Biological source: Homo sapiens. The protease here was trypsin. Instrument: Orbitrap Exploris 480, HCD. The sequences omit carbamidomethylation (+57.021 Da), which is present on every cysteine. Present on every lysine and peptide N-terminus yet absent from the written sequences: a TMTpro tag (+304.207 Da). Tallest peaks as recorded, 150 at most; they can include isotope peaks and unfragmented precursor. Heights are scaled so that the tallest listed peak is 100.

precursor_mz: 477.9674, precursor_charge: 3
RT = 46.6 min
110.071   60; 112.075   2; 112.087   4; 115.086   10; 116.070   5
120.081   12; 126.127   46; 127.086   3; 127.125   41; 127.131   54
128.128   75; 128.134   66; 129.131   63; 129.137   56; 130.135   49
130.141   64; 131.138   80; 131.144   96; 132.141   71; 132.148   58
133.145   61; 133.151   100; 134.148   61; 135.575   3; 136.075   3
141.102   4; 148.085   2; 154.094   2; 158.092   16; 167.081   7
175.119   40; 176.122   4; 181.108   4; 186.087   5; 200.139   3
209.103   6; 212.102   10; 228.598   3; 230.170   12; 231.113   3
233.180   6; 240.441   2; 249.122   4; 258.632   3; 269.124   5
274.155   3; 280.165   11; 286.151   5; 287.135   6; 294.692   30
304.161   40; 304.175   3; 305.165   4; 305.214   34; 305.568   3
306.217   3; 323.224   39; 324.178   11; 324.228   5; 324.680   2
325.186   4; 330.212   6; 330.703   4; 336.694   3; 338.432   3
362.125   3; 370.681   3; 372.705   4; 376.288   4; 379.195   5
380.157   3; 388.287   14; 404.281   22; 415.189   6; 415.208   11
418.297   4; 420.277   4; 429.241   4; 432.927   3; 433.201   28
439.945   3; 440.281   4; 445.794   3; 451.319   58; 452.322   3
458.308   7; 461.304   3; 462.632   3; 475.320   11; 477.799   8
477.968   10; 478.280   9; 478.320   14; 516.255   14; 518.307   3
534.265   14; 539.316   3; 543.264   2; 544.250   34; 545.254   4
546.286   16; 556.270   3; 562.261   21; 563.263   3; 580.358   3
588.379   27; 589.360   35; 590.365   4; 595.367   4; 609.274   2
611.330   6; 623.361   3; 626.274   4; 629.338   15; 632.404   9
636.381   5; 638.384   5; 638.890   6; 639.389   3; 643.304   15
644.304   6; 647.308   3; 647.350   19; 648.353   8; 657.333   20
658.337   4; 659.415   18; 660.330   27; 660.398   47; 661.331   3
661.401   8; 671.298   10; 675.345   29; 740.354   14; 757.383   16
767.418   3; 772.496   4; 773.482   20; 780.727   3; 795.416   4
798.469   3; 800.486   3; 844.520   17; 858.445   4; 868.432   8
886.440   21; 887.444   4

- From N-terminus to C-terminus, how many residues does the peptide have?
  Peptide length = 8 residues.

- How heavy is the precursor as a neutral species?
  Applying (m/z − 1.00728) × 3 yields 1430.880 Da.

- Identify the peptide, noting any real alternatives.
  VANALAHK
Confidence: 0.99
Also possible: none

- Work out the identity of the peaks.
  451.32 y1 | 588.38 y2 | 294.69 y2 2+ | 659.42 y3 | 330.21 y3 2+ | 772.50 y4 | 404.28 b1 | 475.32 b2 | 589.36 b3 | 660.40 b4 | 773.48 b5 | 844.52 b6 | 376.29 a1 | 632.40 a4 | 477.97 p 3+ | 110.07 immonium H | 305.21 intact tag | 126.13 reporter ion | 127.13 reporter ion | 127.13 reporter ion | 128.13 reporter ion | 128.13 reporter ion | 129.13 reporter ion | 129.14 reporter ion | 130.14 reporter ion | 130.14 reporter ion | 131.14 reporter ion | 131.14 reporter ion | 132.14 reporter ion | 132.15 reporter ion | 133.15 reporter ion | 133.15 reporter ion | 134.15 reporter ion | 306.22 intact tag M+1 | 452.32 y1 M+1 | 590.37 b3 M+1 | 661.40 b4 M+1

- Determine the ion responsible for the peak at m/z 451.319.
  Ion: y1. m/z: 451.319. Corresponds to the last residue (K), charge 1+.

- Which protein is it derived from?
  Hemoglobin subunit delta (HBD, P02042), residues 138 to 145 (shared; other genes: 1).

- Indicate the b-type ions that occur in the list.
  b1, b2, b3, b4, b5 and b6.